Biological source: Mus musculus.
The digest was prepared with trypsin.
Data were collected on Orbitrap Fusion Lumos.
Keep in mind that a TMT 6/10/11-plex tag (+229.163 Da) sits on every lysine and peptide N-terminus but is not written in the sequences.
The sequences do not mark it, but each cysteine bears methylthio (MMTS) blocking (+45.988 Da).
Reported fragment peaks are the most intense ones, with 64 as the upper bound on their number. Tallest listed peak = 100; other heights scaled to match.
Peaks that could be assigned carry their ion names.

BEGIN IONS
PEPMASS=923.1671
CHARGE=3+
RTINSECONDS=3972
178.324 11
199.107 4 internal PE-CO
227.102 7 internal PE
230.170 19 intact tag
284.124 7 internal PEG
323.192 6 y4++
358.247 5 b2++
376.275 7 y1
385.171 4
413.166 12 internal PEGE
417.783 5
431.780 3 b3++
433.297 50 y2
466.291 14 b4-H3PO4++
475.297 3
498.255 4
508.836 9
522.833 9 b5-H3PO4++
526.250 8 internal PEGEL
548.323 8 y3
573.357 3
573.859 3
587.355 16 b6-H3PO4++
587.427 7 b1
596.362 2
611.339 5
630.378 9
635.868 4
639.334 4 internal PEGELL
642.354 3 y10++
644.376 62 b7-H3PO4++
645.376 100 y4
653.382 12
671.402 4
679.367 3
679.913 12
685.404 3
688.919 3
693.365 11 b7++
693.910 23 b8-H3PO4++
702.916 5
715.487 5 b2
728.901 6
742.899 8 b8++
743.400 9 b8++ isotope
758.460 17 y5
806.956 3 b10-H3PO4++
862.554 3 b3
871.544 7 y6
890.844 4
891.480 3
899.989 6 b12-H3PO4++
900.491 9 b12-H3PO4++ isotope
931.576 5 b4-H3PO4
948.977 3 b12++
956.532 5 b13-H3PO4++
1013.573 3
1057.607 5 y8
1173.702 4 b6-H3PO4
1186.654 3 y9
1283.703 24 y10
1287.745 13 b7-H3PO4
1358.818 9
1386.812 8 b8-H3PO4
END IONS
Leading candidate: KQFS(+79.97)LENVPEGELLPDGK
Match confidence: secure
Close rivals: n/a
Mods: phosphorylation on S4 | Formula: C113[13C]12H203N25[15N]3O39P | Theoretical neutral mass: 2766.4813 Da | Precursor error: -0.7 ppm | Matched intensity: 81% | Bond coverage: 13 of 17 | From protein: NEDD4-binding protein 1 (N4bp1, Q6A037) | Residues: 296-313 | Precursor neutral mass: 2766.479 Da